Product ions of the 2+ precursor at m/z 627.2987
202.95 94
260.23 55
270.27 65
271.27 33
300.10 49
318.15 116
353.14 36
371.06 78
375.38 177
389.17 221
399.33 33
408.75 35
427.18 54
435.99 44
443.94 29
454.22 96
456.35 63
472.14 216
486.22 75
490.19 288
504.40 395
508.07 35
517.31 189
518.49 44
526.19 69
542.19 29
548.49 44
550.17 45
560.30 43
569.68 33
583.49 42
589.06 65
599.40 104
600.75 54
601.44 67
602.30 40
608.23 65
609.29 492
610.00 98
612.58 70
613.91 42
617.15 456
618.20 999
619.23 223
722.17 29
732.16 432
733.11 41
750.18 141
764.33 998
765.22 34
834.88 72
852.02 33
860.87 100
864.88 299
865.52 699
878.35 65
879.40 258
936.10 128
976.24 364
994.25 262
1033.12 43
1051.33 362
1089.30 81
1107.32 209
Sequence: SDDATFLEDLK - 99%
Chemical formula: C54H84N12O22; Monoisotopic mass: 1252.5823 Da; Error: +0.4 ppm; Matched intensity: 73%; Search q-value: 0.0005; Residues whose order the peaks leave open: S1-D2
Matched peaks:
202.95 94 b2
260.23 55 y2
270.27 65 unassigned
271.27 33 unassigned
300.10 49 b3-H2O
318.15 116 b3
353.14 36 unassigned
371.06 78 b4-H2O
375.38 177 y3
389.17 221 b4
399.33 33 unassigned
408.75 35 unassigned
427.18 54 unassigned
435.99 44 unassigned
443.94 29 unassigned
454.22 96 unassigned
456.35 63 unassigned
472.14 216 b5-H2O
486.22 75 y4-H2O
490.19 288 b5
504.40 395 y4
508.07 35 unassigned
517.31 189 y9-H2O++
518.49 44 unassigned
526.19 69 y9++
542.19 29 unassigned
548.49 44 unassigned
550.17 45 unassigned
560.30 43 unassigned
569.68 33 unassigned
583.49 42 unassigned
589.06 65 unassigned
599.40 104 y5-H2O
600.75 54 unassigned
601.44 67 unassigned
602.30 40 unassigned
608.23 65 unassigned
609.29 492 unassigned
610.00 98 unassigned
612.58 70 unassigned
613.91 42 unassigned
617.15 456 y5
618.20 999 p-H2O++
619.23 223 unassigned
722.17 29 unassigned
732.16 432 b7-H2O
733.11 41 b7-H2O isotope
750.18 141 b7
764.33 998 y6
765.22 34 y6 isotope
834.88 72 unassigned
852.02 33 unassigned
860.87 100 unassigned
864.88 299 unassigned
865.52 699 y7
878.35 65 unassigned
879.40 258 b8
936.10 128 unassigned
976.24 364 b9-H2O
994.25 262 b9
1033.12 43 unassigned
1051.33 362 y9
1089.30 81 b10-H2O
1107.32 209 b10

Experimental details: The sample under study is from Oryza sativa. Sample conditions: material: undifferentiated cultured cells; extract: tryptic digest; fraction: SCX fraction 1. Cleaved with trypsin. Acquired on LTQ Orbitrap. Fragment masses are of low resolution, good to about 0.5 m/z.